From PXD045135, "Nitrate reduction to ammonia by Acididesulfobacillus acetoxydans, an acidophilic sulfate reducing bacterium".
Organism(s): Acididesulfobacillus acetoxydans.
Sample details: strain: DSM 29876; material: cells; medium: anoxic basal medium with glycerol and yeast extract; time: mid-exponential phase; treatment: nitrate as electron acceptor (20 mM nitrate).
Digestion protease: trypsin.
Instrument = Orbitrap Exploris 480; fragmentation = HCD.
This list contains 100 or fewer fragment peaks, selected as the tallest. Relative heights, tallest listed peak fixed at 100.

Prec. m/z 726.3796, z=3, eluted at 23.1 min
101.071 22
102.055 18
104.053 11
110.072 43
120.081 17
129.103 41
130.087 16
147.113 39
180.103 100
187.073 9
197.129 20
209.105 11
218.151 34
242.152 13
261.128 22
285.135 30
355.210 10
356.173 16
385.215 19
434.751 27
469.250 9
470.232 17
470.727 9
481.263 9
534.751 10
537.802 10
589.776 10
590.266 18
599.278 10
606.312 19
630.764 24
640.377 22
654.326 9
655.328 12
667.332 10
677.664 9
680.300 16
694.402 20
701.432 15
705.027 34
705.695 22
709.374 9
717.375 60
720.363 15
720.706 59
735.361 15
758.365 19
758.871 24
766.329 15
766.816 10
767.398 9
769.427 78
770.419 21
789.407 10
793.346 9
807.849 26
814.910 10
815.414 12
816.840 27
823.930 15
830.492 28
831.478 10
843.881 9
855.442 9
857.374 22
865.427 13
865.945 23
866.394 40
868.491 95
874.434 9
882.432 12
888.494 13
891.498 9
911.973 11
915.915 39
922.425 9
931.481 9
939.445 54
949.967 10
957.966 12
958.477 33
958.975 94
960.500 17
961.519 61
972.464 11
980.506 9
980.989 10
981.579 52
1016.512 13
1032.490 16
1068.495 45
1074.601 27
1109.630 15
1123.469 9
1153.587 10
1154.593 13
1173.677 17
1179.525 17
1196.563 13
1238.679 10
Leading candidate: LREQLEVLQEGFEHNHAK (very strong, 99%)
Modifications: none | Chemical formula: C95H149N29O30 | Calculated mass: 2176.1025 Da | Error: +6.6 ppm | Matched intensity: 41% | Backbone bonds with an ion: 13 of 17 | Protein: Cystathionine beta-lyase protein involved in aluminum resistance (DEACI_2612, A0A8S0WZG9) | Protein positions: 27-44 | Species: Acididesulfobacillus acetoxydans | Measured neutral mass: 2176.117 Da | Residues the ladder does not order: L1-L5
Ion assignments:
mz,ion
101.071,imm(Q)
102.055,imm(E)
110.072,imm(H)
120.081,imm(F)
129.103,y1-H2O
130.087,y1-NH3
147.113,y1
218.151,y2
355.210,y3
385.215,b6++
434.751,b7++
469.250,y4
470.232,y8++
534.751,y9++
589.776,y10-H2O++
590.266,y10-NH3++
606.312,y5
640.377,b5
655.328,y11++
720.363,precursor-H2O+++
720.706,precursor-NH3+++
735.361,y6
769.427,b6
868.491,b7
882.432,y7
911.973,b15++
922.425,y8-NH3
939.445,y8
980.506,b16++
981.579,b8
1068.495,y9
1109.630,b9
1179.525,y10-NH3
1196.563,y10
1238.679,b10